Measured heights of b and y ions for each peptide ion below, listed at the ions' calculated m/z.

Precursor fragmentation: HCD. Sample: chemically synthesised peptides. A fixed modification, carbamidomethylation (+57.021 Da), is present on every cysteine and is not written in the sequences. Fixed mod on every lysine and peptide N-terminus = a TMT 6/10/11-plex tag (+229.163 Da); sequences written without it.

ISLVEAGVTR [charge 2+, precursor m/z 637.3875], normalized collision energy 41
175.119 84 y1
276.167 13 y2
343.254 55 b1
375.235 2 y3
430.286 51 b2
432.257 14 y4
503.294 88 y5
543.370 72 b3
632.336 20 y6
642.439 64 b4
731.405 25 y7
771.481 74 b5
842.518 26 b6
844.489 21 y8
899.540 83 b7
931.521 100 y9
998.608 12 b8

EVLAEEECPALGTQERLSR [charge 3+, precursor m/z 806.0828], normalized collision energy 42
175.119 41 y1
262.151 14 y2
266.172 13 y4++
330.693 2 y5++
359.213 100 b1
375.235 22 y3
394.722 2 y6++
445.246 3 y7++
458.281 90 b2
473.757 4 y8++
530.299 2 y9++
531.336 6 y4
565.817 2 y10++
571.365 84 b3
642.402 75 b4
660.379 2 y5
694.359 8 y12++
758.880 5 y13++
771.445 70 b5
823.402 3 y14++
889.485 1 y7
900.488 36 b6
923.442 3 y16++
946.506 5 y8
979.984 2 y17++
1029.530 24 b7
1059.591 2 y9
1189.561 5 b8
1227.680 3 y11

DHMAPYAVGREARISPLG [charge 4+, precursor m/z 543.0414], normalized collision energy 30
241.632 11 b2++
286.176 2 y3
307.152 32 b3++
342.670 30 b4++
345.197 7 b1
482.256 56 b2
495.944 25 y14+++
528.301 2 y10++
577.836 3 y11++
613.354 10 y12++
628.663 3 b15+++
684.334 13 b4
694.886 18 y13++
713.430 1 y7
743.412 100 y14++
778.931 16 y15++
844.451 3 y16++